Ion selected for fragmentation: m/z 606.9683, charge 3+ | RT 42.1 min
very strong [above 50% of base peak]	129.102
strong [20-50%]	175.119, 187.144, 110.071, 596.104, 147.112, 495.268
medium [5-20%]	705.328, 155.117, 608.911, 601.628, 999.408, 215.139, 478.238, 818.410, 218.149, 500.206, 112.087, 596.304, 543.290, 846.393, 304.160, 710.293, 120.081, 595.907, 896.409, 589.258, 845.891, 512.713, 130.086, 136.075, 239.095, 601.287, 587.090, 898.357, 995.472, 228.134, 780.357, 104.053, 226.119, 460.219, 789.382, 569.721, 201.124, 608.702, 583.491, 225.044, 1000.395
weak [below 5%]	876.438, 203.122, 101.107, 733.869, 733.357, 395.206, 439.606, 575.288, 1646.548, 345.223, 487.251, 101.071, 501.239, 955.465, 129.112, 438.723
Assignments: y(1) +R 175.119, y(6) 705.328, y(7) +L 818.410, y(8) +H 955.465, y(8)++ 478.238, y(15)++ 845.891, b(9)++ 501.239, y(14)-NH3++ 780.357, b(2)-NH3 226.119, a(1) 101.107, prec-NH3+++ 601.287, imm Q 101.071, imm H 110.071, imm R-NH3 112.087, imm F 120.081, imm R 129.112, y(15)++ M+1 846.393
Candidate: KNQSFASTHLNQNSSR
Posterior probability: 90%
PTMs: none | Formula: C74H119N27O27 | Precursor mass error: +3.4 ppm | Intensity explained: 27% | From protein: Kinesin-like protein KIF20A (KIF20A, O95235) | Precursor neutral mass: 1817.883 Da | Order not fixed by the main ion series: N2-T8, N11-S15

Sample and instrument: The sample was sourced from Homo sapiens. Sample conditions: strain: primary erythroid progenitor (CFU-E) cells; material: whole cell lysate; clinical group: healthy donor; treatment: unstimulated, growth factor deprived; method: label-free LC-MS/MS, Q Exactive. Protease for the digest: trypsin. Fragmented by HCD.